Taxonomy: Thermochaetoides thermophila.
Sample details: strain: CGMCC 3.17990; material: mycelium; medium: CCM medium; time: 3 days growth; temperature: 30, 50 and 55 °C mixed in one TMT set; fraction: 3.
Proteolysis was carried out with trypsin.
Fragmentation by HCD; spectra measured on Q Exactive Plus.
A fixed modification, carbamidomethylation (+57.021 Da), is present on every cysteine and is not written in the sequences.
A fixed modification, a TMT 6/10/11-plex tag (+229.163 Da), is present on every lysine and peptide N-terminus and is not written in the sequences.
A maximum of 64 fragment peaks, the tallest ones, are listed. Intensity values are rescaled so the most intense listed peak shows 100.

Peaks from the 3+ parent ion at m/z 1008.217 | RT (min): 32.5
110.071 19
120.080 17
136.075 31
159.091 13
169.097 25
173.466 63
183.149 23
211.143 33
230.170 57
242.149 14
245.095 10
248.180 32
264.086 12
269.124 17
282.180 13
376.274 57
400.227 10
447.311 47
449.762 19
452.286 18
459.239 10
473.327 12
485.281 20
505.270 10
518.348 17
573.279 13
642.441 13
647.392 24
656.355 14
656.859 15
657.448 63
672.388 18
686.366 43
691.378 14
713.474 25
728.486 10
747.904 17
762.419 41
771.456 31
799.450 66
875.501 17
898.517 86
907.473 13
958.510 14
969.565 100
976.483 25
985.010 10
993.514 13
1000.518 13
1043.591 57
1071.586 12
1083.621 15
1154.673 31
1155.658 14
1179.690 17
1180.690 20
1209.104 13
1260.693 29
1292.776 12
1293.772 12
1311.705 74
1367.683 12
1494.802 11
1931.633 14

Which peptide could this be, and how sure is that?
{"NDNLLVAPLIQYQPGNPALDEAAK": "90%"}

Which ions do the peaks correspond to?
136.08 (immonium Y), 169.10 (internal AP), 183.15 (internal PL-CO), 211.14 (internal PL), 230.17 (whole tag), 242.15 (internal IQ), 269.12 (internal PGN), 282.18 (internal APL), 376.27 (y1), 447.31 (y2), 452.29 (internal PLIQ), 459.24 (b2), 518.35 (y3), 573.28 (b3), 647.39 (y4), 656.36 (y11++), 656.86 (y11++ iso1), 686.37 (b4), 762.42 (y5), 771.46 (a5), 799.45 (b5), 875.50 (y6), 898.52 (b6), 1043.59 (y8), 1179.69 (b9), 1180.69 (b9 iso1), 1292.78 (b10), 1293.77 (b10 iso1), 1311.71 (y11)

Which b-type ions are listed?
b2, b3, b4, b5, b6, b9 and b10.

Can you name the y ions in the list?
y1, y2, y3, y4, y5, y6, y8 and y11.

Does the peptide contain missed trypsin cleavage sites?
The peptide contains none.

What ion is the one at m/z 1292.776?
Ion: b10. m/z: 1292.776. Corresponds to the first 10 residues (NDNLLVAPLI), charge 1+.